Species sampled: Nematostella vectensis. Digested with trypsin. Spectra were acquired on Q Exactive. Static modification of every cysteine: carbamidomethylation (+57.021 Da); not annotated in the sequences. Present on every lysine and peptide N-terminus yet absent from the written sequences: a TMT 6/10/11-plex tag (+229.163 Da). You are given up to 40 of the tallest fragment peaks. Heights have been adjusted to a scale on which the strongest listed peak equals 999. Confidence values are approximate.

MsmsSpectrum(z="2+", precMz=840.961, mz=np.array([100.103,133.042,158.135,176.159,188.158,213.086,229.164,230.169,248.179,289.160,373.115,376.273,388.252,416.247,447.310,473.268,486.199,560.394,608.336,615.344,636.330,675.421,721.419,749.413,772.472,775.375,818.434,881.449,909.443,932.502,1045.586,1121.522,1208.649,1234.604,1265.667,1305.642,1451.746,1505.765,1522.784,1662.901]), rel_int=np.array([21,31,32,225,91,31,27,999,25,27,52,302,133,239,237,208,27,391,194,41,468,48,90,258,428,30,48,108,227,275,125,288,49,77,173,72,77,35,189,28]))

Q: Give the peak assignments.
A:
  376.273 y_1+
  447.310 y_2+
  560.394 y_3+
  675.421 y_4+
  772.472 y_5+
  932.502 y_6+
  1045.586 y_7+
  1208.649 y_8+
  1265.667 y_9+
  416.247 b_1+
  473.268 b_2+
  636.330 b_3+
  749.413 b_4+
  909.443 b_5+
  1121.522 b_7+
  1234.604 b_8+
  1305.642 b_9+
  388.252 a_1+
  608.336 a_3+
  721.419 a_4+
  881.449 a_5+
  213.086 internal PD
  373.115 internal CPD
  486.199 internal ICPD
  133.042 imm(C(cam))
  230.169 intact tag

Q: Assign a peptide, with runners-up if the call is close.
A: WGYICPDIAK, firm, 99%

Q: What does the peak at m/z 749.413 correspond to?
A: m/z 749.413 is identified as b_4+, representing the first 4 residues (WGYI), charge 1+.

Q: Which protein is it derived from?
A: Actin-related protein 3 (NEMVEDRAFT_v1g165941, A7S3B3), residues 231 to 240.